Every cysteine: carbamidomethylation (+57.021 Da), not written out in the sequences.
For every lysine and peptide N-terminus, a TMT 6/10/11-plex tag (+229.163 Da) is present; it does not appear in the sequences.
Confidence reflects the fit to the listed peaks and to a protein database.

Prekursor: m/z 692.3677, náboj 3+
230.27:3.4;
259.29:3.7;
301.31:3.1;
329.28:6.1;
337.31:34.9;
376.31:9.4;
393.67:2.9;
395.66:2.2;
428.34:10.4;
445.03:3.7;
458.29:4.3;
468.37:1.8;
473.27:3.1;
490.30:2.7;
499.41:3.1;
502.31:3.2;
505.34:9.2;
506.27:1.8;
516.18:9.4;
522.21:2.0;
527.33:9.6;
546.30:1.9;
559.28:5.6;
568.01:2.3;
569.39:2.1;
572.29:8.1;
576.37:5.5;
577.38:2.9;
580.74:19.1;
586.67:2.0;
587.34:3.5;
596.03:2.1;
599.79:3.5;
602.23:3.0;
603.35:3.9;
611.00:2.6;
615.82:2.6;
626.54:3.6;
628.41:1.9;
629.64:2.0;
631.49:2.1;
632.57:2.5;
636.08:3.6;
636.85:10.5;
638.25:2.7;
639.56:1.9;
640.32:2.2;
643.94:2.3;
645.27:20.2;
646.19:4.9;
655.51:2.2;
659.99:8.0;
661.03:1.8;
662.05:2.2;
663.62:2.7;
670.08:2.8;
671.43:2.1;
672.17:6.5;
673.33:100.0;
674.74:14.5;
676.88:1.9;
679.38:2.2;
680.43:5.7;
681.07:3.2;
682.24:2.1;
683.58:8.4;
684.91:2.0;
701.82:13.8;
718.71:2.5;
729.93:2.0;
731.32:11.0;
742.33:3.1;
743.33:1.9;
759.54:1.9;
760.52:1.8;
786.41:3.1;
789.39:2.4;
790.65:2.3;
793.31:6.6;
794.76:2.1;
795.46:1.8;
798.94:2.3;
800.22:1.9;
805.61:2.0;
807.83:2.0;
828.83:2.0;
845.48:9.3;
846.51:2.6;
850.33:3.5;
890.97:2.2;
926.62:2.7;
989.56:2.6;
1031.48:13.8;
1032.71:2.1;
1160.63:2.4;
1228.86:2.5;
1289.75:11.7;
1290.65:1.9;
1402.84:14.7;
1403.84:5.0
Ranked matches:
1. EMLQNWEEIPAEK (confident)
Modifications: only the fixed ones
Chemical formula: C87[13C]8H149N19[15N]2O28S
Theoretical neutral mass: 2074.0811 Da
Intensity explained: 54%
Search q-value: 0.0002
Measured neutral mass: 2074.081 Da
Stretches of unproven order: E1-M2
Fragment ions:
376.31: y1 +K
505.34: y2 +E
576.37: y3 +A
337.31: y4^2+ +P
458.29: y6^2+ +EI
615.82: y8^2+ +WE
490.30: b2 +EM
603.35: b3 +L
731.32: b4 +Q
845.48: b5 +N
1031.48: b6 +W
516.18: b6^2+
1160.63: b7 +E
580.74: b7^2+
1289.75: b8 +E
645.27: b8^2+
1402.84: b9 +I
701.82: b9^2+
655.51: y4-18
673.33: y4 or y9^2+
506.27: y2 M+1
846.51: b5 M+1
1290.65: b8 M+1
1403.84: b9 M+1

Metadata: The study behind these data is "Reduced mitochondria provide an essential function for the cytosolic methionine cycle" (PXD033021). Sampled organism(s): Paratrimastix pyriformis. Conditions of this sample: material: cells; tmt channels: differential centrifugation subcellular fractions (LOPIT). Proteolytic enzyme: trypsin. Fragmentation: CID; instrument: Orbitrap Fusion. MS2 resolution: low (0.5 m/z tolerance).